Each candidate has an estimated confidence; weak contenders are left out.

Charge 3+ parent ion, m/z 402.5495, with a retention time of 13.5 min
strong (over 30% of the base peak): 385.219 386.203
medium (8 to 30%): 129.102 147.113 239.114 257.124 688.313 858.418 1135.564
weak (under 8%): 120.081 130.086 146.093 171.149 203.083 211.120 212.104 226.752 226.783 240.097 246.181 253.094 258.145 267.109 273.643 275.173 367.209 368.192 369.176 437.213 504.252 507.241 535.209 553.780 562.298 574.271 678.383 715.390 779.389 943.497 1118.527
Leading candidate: VVLDHGM(+15.99)YKK [75%]
Assignments:
147.11 → y1
129.10 → y1-H2O
130.09 → y1-NH3
779.39 → y6
171.15 → a2
943.50 → y8-CH4SO
504.25 → y8²⁺
553.78 → y9²⁺
715.39 → y6-CH4SO

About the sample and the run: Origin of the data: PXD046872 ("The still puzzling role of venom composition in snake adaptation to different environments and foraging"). Proteolytic enzyme: trypsin. The peptides were measured on Orbitrap Exploris 480.